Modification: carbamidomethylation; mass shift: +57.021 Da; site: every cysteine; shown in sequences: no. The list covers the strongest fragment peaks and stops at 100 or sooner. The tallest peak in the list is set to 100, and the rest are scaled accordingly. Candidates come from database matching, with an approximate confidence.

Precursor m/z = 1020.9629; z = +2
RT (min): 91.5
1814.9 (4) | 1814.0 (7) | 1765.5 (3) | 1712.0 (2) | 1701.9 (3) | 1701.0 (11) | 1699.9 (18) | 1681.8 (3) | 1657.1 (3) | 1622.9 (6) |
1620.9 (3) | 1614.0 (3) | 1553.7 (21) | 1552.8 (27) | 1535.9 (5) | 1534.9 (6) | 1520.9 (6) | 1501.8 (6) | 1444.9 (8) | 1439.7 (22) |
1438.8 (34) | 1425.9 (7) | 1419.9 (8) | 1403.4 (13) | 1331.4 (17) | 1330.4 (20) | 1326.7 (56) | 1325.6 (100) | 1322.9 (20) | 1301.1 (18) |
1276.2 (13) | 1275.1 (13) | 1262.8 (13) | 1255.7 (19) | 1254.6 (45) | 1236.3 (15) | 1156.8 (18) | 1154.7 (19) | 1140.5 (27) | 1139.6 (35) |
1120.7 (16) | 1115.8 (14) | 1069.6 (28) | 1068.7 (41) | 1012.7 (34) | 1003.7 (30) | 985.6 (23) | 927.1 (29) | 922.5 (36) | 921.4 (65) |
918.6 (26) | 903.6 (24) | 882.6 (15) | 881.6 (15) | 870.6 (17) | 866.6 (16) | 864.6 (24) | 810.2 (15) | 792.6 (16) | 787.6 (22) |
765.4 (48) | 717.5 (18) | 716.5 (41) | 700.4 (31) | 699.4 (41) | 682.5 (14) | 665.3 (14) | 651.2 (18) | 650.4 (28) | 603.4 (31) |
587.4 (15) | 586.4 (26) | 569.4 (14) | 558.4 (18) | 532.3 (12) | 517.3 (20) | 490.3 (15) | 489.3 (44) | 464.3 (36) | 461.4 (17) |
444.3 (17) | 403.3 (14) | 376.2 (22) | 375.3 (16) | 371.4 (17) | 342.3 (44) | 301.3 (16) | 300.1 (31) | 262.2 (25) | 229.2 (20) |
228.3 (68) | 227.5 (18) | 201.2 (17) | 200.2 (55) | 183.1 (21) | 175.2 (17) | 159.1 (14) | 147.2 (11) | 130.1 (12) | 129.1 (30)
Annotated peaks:
200.2 → a2
228.3 → b2
342.3 → b3
461.4 → a4 or y9^2
464.3 → y4
489.3 → b4
490.3 → b4 iso1
586.4 → b5-NH3
603.4 → b5
650.4 → y6
699.4 → b6-NH3
716.5 → b6
717.5 → b6 iso1
765.4 → y7
787.6 → b7
921.4 → y9
922.5 → y9 iso1
1068.7 → y10
1069.6 → y10 iso1
1120.7 → b10
1139.6 → y11
1140.5 → y11 iso1
1254.6 → y12
1255.7 → y12 iso1
1325.6 → y13
1326.7 → y13 iso1
1438.8 → y14
1439.7 → y14 iso1
1534.9 → y15-H2O
1535.9 → y15-H2O iso1
1552.8 → y15
1553.7 → y15 iso1
1681.8 → y16-H2O
1699.9 → y16
1701.0 → y16 iso1
1814.0 → y17
1814.9 → y17 iso1
First choice: NLNFNIADAFGVDGEKSDD, near certain
PTMs: none; Calculated mass: 2039.9072 Da; Precursor mass error: +2.0 ppm; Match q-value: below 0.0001; Observed mass: 2039.911 Da

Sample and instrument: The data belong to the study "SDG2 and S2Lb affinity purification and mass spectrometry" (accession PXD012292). The origin of the sample is Arabidopsis thaliana. Experimental condition: material: seedlings; time: 10 days old. Protein cleavage by trypsin. Mass spectrometer used: Orbitrap Fusion. Low-resolution MS/MS; allow 0.5 m/z on fragment masses.